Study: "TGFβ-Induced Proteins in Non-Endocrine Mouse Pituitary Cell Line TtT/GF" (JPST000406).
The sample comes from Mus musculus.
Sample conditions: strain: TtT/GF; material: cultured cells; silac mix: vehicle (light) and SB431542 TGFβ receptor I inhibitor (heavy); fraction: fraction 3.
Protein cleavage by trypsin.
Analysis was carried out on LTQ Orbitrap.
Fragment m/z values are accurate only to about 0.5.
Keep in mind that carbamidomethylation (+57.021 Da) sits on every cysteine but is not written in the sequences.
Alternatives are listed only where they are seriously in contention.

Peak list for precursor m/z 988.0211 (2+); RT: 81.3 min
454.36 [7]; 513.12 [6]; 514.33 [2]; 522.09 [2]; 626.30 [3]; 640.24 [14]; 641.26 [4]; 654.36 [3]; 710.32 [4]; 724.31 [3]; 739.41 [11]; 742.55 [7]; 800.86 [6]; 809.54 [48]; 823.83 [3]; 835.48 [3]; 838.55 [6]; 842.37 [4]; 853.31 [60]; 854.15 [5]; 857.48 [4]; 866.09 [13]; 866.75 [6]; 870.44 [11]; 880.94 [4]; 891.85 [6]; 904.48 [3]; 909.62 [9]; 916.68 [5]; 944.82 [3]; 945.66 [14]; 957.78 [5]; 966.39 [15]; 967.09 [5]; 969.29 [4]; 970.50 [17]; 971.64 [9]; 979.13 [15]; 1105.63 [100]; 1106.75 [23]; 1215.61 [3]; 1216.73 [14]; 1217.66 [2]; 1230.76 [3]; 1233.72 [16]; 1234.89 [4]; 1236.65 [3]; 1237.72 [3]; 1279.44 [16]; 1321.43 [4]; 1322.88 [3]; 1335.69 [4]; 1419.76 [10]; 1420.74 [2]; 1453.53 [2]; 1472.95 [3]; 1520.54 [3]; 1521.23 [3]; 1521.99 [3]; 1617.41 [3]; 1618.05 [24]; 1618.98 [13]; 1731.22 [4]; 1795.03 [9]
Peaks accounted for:
- 454.36: y4
- 640.24: y6 +GE
- 739.41: y7 +V
- 838.55: y8 +V
- 909.62: y9 +A
- 1105.63: y11 +PV
- 1233.72: y12 +Q
- 1419.76: y13 +W
- 1618.05: y15 +PT
- 809.54: y15^2
- 866.09: y16^2 +L
- 742.55: b6
- 870.44: b7 +Q
- 1236.65: b11
- 1335.69: b12 +V
- 1521.99: b14 +GE
- 1795.03: b17 +GTD
- 1215.61: y12-H2O
- 1216.73: y12-NH3
- 724.31: b6-H2O
- 853.31: b7-NH3
- 842.37: a7
- 979.13: precursor-H2O^2
- 641.26: y6 isotope
- 854.15: b7-NH3 isotope
- 1106.75: y11 isotope
- 1217.66: y12-NH3 isotope
- 1234.89: y12 isotope
- 1237.72: b11 isotope
- 1420.74: y13 isotope
- 1618.98: y15 isotope
Putative peptide: FPLPTWQPVAVVGEGTDR[Label:13C(6)]
Assignment confidence: 99%
Other candidates: -
Modified residues: a heavy SILAC label on R18
Molecular formula: C85[13C]6H137N23O26
Calculated monoisotopic mass: 1974.0306 Da
From protein: Adenine nucleotide translocase lysine N-methyltransferase (Antkmt, Q501J2)
Location: 176-193
Order not fixed by the main ion series: F1-P2, P4-T5, P8-V9, G13-E14, G15-D17